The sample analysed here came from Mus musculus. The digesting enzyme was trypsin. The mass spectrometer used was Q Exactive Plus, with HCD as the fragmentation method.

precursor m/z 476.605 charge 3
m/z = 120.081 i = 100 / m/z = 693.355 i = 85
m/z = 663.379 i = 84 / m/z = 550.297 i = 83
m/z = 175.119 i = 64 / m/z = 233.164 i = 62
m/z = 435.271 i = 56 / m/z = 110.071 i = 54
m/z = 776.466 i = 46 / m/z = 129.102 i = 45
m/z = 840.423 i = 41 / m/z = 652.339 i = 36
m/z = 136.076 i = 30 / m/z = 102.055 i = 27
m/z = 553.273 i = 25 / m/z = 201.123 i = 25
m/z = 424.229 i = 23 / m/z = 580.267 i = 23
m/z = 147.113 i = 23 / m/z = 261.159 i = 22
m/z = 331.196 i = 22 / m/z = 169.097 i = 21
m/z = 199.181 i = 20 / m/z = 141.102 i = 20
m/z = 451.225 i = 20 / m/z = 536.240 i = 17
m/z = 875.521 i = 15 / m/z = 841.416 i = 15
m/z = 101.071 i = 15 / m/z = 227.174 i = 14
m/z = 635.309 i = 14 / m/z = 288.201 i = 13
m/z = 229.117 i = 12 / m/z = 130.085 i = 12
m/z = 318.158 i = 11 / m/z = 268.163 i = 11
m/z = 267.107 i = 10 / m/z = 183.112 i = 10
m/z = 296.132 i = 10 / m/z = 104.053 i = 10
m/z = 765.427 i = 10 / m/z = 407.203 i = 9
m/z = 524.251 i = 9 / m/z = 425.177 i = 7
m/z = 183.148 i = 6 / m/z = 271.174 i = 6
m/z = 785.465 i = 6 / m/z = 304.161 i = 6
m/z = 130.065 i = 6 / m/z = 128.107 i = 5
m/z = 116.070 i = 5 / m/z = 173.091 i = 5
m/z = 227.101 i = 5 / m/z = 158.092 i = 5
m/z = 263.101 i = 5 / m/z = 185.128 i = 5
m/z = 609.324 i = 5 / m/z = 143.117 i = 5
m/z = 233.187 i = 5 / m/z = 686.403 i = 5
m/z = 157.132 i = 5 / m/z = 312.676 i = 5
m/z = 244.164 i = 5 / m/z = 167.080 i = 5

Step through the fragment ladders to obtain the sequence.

Neutral mass 1426.793 Da (precursor m/z 476.605, 3+).

y ions read from the C-terminal end; the starting point is water plus a proton (19.018):
y1 175.119: +156.101 = R
y2 288.201: +113.082 = L/I
y3 435.271: +147.070 = F
y4 550.297: +115.026 = D
y5 663.379: +113.082 = L/I
y6 776.466: +113.087 = L/I
Remainder from the last y ion to MH+: 651.33 = a gap of unknown composition

b series, read from the N-terminus, starting from a proton (1.007):
b? 424.229: +423.222 = a gap of unknown composition
b? 553.273: +129.044 = E
b? 652.339: +99.066 = V
b? 765.427: +113.088 = L/I

These singly charged ions give only part of the sequence: <423.222>EVLLDFLR. L = Leu or Ile.

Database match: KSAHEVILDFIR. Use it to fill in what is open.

423.222 Da is KSAH, whose residues add up to 423.223.
Calculated mass 1426.793 Da; observed 1426.793 Da.

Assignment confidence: 0.99
Assigned peaks:
mz,ion
102.055,imm. E
110.071,imm. H
120.081,imm. F
158.092,y1-NH3
175.119,y1
199.181,int IL-CO
201.123,int EV-CO
227.174,int IL
229.117,int EV
233.164,int FI-CO
261.159,int FI
263.101,int DF
267.107,int HE
271.174,y2-NH3
288.201,y2
296.132,int SAH
318.158,b6-NH3++
407.203,b4-NH3
424.229,b4
425.177,int SAHE
435.271,y3
536.240,b5-NH3
550.297,y4
553.273,b5
635.309,b6-NH3
652.339,b6
663.379,y5
765.427,b7
776.466,y6